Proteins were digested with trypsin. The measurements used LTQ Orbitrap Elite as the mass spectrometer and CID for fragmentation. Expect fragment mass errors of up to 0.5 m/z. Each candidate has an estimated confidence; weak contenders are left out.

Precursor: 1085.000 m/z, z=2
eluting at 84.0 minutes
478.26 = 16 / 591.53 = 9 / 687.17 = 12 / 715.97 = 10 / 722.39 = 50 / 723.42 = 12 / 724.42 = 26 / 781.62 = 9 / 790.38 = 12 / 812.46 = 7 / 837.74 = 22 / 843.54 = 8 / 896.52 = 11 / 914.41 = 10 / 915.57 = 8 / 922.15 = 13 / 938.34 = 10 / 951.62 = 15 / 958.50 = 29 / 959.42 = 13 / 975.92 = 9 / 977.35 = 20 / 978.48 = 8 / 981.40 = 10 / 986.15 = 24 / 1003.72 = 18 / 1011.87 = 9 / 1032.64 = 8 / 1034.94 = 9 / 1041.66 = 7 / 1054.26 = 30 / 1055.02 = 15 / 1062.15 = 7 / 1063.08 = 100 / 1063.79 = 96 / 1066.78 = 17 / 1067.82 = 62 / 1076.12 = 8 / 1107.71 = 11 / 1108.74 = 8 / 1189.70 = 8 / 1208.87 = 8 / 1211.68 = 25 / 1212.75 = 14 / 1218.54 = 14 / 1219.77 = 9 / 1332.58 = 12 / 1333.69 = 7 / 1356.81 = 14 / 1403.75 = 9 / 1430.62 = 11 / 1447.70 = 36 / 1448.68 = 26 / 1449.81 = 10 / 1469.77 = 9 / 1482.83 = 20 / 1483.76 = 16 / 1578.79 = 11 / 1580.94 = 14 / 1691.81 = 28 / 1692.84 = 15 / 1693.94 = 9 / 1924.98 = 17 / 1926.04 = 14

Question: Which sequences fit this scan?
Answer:
#1 TPQMNDRDFLNDMLTTEK: 99%

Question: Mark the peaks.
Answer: 478.26 y4+ | 591.53 y5+ +L | 722.39 y6+ +M | 951.62 y8+ +ND | 1211.68 y10+ +FL | 1482.83 y12+ +RD | 922.15 y15++ +MND | 986.15 y16++ +Q | 843.54 b7+ | 958.50 b8+ +D | 1218.54 b10+ +FL | 1332.58 b11+ +N | 1447.70 b12+ +D | 724.42 b12++ | 1578.79 b13+ +M | 1691.81 b14+ +L | 1430.62 b12-NH3+ | 1076.12 prec-H2O++ | 723.42 y6+ isotope | 959.42 b8+ isotope | 1212.75 y10+ isotope | 1333.69 b11+ isotope | 1448.68 b12+ isotope | 1483.76 y12+ isotope | 1692.84 b14+ isotope

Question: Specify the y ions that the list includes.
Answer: y4, y5, y6, y8, y10, y12, y15 and y16.